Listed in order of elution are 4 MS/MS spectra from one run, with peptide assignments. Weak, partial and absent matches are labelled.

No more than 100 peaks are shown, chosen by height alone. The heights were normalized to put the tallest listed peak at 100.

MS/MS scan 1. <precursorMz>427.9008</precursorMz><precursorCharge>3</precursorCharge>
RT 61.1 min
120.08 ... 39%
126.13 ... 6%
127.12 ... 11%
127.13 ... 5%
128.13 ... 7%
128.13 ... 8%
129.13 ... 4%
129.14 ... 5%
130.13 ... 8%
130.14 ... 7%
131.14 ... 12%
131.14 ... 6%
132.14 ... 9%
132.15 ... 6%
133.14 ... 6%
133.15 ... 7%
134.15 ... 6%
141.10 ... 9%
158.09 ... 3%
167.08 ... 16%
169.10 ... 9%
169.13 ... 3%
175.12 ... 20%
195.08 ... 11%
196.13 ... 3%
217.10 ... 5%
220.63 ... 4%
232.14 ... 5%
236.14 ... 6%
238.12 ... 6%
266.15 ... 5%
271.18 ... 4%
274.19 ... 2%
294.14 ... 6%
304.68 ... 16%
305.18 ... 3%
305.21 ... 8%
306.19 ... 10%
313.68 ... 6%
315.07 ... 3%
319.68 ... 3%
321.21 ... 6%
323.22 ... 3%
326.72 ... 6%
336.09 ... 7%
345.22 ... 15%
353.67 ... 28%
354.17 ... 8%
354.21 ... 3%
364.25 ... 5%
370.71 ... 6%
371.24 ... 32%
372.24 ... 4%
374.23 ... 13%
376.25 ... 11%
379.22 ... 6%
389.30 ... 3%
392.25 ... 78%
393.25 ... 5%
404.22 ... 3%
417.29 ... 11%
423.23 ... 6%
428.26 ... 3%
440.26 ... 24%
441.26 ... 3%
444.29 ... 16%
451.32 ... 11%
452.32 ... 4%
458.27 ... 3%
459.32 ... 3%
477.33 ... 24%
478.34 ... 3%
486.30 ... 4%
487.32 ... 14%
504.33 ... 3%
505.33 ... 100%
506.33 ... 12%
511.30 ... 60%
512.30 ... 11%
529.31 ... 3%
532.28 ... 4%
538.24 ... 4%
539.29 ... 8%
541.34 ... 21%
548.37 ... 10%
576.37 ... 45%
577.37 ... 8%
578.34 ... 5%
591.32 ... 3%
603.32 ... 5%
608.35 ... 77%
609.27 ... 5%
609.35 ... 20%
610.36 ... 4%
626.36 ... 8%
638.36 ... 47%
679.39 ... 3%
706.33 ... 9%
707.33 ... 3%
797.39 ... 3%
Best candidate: [TMTpro]-SLAPAS[Phospho]PVR 99%
Precursor error: -0.7 ppm
Matched intensity: 68%
Bonds covered: 8 of 8
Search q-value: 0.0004
Precursor neutral mass: 1280.681 Da
Residues whose order the peaks leave open: none
Assignments: 175.12: y1; 274.19: y2; 371.24: y3; 538.24: y4; 609.27: y5; 706.33: y6; 353.67: y6^2+; 392.25: b1; 505.33: b2; 576.37: b3; 158.09: y1-17; 354.21: y3-17; 440.26: y4-98; 220.63: y4-98^2+; 511.30: y5-98; 608.35: y6-98; 304.68: y6-98^2+; 679.39: y7-98; 487.32: b2-18; 364.25: a1; 477.33: a2; 548.37: a3; 141.10: AP-28 internal; 169.10: AP internal; 336.09: PAS[Phospho] internal; 305.21: intact tag; 126.13: tag reporter; 127.12: tag reporter; 127.13: tag reporter; 128.13: tag reporter; 128.13: tag reporter; 129.13: tag reporter; 129.14: tag reporter; 130.13: tag reporter; 130.14: tag reporter; 131.14: tag reporter; 131.14: tag reporter; 132.14: tag reporter; 132.15: tag reporter; 133.14: tag reporter; 133.15: tag reporter; 134.15: tag reporter; 305.18: y6-98^2+ isotope; 354.17: y6^2+ isotope; 372.24: y3 isotope; 393.25: b1 isotope; 441.26: y4-98 isotope; 478.34: a2 isotope; 506.33: b2 isotope; 512.30: y5-98 isotope; 577.37: b3 isotope; 609.35: y6-98 isotope; 707.33: y6 isotope

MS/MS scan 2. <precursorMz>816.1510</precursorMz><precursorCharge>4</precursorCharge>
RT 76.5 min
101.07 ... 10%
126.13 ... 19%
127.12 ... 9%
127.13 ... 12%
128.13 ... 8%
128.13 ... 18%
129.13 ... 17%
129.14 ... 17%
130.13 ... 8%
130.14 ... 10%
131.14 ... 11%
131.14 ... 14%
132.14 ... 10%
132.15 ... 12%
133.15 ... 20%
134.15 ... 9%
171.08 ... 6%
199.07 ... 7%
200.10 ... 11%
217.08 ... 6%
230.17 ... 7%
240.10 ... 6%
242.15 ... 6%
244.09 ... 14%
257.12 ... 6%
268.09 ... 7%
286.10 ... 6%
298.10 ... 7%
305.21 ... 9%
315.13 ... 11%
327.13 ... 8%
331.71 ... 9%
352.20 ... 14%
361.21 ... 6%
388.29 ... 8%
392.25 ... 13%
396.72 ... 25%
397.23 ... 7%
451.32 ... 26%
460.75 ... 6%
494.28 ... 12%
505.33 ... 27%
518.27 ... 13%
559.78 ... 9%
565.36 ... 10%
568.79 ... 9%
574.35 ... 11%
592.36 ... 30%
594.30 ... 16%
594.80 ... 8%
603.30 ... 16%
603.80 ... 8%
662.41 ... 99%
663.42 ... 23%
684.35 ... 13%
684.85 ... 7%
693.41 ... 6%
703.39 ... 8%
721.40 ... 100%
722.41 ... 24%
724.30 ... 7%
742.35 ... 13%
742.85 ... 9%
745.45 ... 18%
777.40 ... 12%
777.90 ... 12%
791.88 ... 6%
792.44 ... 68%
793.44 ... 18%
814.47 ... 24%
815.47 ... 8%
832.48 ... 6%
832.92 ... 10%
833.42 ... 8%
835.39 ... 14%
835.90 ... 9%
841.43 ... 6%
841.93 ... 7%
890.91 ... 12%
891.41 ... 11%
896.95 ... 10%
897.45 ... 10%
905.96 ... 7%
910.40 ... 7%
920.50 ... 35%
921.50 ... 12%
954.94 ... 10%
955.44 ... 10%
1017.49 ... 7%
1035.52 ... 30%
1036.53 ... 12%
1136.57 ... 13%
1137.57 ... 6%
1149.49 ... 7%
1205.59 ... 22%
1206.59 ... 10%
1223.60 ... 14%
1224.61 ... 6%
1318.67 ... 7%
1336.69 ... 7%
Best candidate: [TMTpro]-SLSEAQDTSLQQSVSQNHSST[Phospho]PNK[TMTpro] 98%
Precursor error: -1.8 ppm
Matched intensity: 75%
Bonds covered: 17 of 23
Precursor neutral mass: 3260.575 Da
Residues whose order the peaks leave open: S15-H18, S19-T21
Assignments: 451.32: y1; 565.36: y2; 662.41: y3; 331.71: y3^2+; 1017.49: y6; 742.35: y10^2+; 791.88: y11^2+; 835.39: y12^2+; 392.25: b1; 505.33: b2; 592.36: b3; 721.40: b4; 792.44: b5; 920.50: b6; 1035.52: b7; 1136.57: b8; 1223.60: b9; 1336.69: b10; 745.45: y4-98; 832.48: y5-98; 890.91: y13-17^2+; 954.94: y14-17^2+; 574.35: b3-18; 703.39: b4-18; 1205.59: b9-18; 1318.67: b10-18; 693.41: a4; 199.07: SE-18 internal; 200.10: AQ internal; 217.08: SE internal; 242.15: LQ internal; 244.09: QD internal; 257.12: QQ internal; 315.13: AQD internal; 101.07: immonium Q; 305.21: intact tag; 126.13: tag reporter; 127.12: tag reporter; 127.13: tag reporter; 128.13: tag reporter; 128.13: tag reporter; 129.13: tag reporter; 129.14: tag reporter; 130.13: tag reporter; 130.14: tag reporter; 131.14: tag reporter; 131.14: tag reporter; 132.14: tag reporter; 132.15: tag reporter; 133.15: tag reporter; 134.15: tag reporter; 663.42: y3 isotope; 722.41: b4 isotope; 742.85: y10^2+ isotope; 793.44: b5 isotope; 835.90: y12^2+ isotope; 891.41: y13-17^2+ isotope; 921.50: b6 isotope; 955.44: y14-17^2+ isotope; 1036.53: b7 isotope; 1137.57: b8 isotope; 1206.59: b9-18 isotope; 1224.61: b9 isotope

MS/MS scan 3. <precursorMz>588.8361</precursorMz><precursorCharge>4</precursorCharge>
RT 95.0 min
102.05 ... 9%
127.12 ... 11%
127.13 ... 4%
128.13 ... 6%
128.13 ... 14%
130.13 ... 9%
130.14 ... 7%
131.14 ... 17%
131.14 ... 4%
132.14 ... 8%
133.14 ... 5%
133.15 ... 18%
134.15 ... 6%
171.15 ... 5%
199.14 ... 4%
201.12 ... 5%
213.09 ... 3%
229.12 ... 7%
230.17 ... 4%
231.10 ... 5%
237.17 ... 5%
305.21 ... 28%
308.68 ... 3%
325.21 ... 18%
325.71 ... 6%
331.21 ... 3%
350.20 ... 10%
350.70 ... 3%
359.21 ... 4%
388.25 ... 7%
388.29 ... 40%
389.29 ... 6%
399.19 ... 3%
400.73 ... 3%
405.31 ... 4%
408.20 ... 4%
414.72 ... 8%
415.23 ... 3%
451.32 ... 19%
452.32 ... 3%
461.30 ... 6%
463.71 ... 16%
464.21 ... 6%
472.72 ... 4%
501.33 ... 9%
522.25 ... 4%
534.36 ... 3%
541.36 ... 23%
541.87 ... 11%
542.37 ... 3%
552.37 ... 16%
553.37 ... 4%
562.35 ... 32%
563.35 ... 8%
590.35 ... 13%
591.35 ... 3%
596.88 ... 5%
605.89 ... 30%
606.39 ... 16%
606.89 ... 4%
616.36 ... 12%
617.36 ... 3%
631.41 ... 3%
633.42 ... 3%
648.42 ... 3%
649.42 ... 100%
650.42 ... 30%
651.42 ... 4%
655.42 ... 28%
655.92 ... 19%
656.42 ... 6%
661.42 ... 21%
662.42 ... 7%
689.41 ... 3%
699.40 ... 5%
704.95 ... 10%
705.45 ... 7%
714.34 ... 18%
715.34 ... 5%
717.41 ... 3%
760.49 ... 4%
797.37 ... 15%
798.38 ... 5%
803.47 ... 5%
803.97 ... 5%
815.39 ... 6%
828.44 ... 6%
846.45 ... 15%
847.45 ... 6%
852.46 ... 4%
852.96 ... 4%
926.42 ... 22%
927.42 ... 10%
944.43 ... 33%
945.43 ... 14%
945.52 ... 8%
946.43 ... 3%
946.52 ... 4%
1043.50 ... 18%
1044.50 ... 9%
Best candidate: [TMTpro]-T[Phospho]LDTEVVEK[TMTpro]PTK[TMTpro] 99%
Precursor error: -0.8 ppm
Matched intensity: 82%
Bonds covered: 9 of 11
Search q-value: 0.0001
Precursor neutral mass: 2351.315 Da
Residues whose order the peaks leave open: T1-D3
Assignments: 451.32: y1; 552.37: y2; 649.42: y3; 325.21: y3^2+; 541.36: y4^2+; 605.89: y5^2+; 655.42: y6^2+; 704.95: y7^2+; 714.34: b3; 815.39: b4; 944.43: b5; 1043.50: b6; 852.46: b9^2+; 534.36: y2-18; 631.41: y3-18; 596.88: y5-18^2+; 501.33: b2-98; 616.36: b3-98; 717.41: b4-98; 797.37: b4-18; 846.45: b5-98; 926.42: b5-18; 945.52: b6-98; 803.47: b9-98^2+; 171.15: VV-28 internal; 199.14: VV internal; 201.12: LD-28 internal; 213.09: TE-18 internal; 229.12: LD internal; 231.10: TE internal; 562.35: EK[TMTpro] internal; 661.42: VEK[TMTpro] internal; 760.49: VVEK[TMTpro] internal; 102.05: immonium E; 305.21: intact tag; 127.12: tag reporter; 127.13: tag reporter; 128.13: tag reporter; 128.13: tag reporter; 130.13: tag reporter; 130.14: tag reporter; 131.14: tag reporter; 131.14: tag reporter; 132.14: tag reporter; 133.14: tag reporter; 133.15: tag reporter; 134.15: tag reporter; 325.71: y3^2+ isotope; 452.32: y1 isotope; 541.87: y4^2+ isotope; 542.37: y4^2+ 2nd isotope; 553.37: y2 isotope; 563.35: EK[TMTpro] internal isotope; 606.39: y5^2+ isotope; 606.89: y5^2+ 2nd isotope; 617.36: b3-98 isotope; 650.42: y3 isotope; 651.42: y3 2nd isotope; 655.92: y6^2+ isotope; 656.42: y6^2+ 2nd isotope; 662.42: VEK[TMTpro] internal isotope; 705.45: y7^2+ isotope; 715.34: b3 isotope; 798.38: b4-18 isotope; 803.97: b9-98^2+ isotope; 847.45: b5-98 isotope; 852.96: b9^2+ isotope; 927.42: b5-18 isotope; 945.43: b5 isotope; 946.43: b5 2nd isotope; 946.52: b6-98 isotope; 1044.50: b6 isotope

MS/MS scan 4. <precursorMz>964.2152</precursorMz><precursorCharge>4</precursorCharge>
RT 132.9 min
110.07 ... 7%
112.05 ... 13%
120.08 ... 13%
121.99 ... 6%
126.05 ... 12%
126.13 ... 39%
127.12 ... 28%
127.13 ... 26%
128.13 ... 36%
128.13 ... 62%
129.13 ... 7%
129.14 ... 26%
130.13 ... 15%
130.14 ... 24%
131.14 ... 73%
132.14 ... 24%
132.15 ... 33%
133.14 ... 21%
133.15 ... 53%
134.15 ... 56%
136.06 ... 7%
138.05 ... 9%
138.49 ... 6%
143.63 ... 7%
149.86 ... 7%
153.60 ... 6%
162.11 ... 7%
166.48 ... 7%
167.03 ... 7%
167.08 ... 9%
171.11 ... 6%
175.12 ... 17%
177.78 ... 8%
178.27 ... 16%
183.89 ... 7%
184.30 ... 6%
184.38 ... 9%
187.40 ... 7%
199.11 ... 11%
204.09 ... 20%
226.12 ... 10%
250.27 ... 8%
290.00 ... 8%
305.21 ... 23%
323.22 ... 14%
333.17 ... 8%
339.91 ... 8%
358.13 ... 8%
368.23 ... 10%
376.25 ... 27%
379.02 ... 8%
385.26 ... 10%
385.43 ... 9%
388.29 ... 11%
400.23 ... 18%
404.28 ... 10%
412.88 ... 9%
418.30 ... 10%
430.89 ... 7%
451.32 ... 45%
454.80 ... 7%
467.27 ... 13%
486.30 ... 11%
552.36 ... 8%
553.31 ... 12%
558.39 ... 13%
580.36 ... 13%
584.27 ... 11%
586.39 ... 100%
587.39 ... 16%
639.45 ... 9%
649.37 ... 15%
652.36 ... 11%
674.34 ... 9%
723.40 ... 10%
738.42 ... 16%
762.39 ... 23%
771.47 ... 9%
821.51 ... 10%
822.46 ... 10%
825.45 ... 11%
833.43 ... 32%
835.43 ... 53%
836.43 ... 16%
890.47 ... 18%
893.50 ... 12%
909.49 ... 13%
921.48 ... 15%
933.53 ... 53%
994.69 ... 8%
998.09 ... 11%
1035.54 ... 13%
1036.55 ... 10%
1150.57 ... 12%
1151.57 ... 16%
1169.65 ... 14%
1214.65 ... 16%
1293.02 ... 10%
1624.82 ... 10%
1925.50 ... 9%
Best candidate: [TMTpro]-APLPPPEYPNQSM[Oxidation]PETT[Phospho]PLNQDTVGEYTPLR selected as M+1 50%; or [TMTpro]-APLPPPEYPNQS[Phospho]M[Oxidation]PETTPLNQDTVGEYTPLR selected as M+1 25%; or [TMTpro]-APLPPPEYPNQSM[Oxidation]PET[Phospho]TPLNQDTVGEYTPLR selected as M+1 10%
The peaks do not settle the modification site.
Precursor neutral mass: 3852.832 Da (M+1 peak)
Assignments (top candidate): 175.12: y1; 385.26: y3; 486.30: y4; 649.37: y5; 835.43: y7; 1035.54: y9; 1150.57: y10; 376.25: b1; 586.39: b3; 1169.65: b8; 368.23: y3-17; 558.39: a3; 358.13: NQD internal; 584.27: PPPEY internal; 305.21: intact tag; 126.13: tag reporter; 127.12: tag reporter; 127.13: tag reporter; 128.13: tag reporter; 128.13: tag reporter; 129.13: tag reporter; 129.14: tag reporter; 130.13: tag reporter; 130.14: tag reporter; 131.14: tag reporter; 132.14: tag reporter; 132.15: tag reporter; 133.14: tag reporter; 133.15: tag reporter; 134.15: tag reporter; 587.39: b3 isotope; 836.43: y7 isotope; 1036.55: y9 isotope; 1151.57: y10 isotope

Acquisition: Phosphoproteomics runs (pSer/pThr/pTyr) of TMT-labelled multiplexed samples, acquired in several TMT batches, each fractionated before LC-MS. The protease here was trypsin. Fragmented using HCD.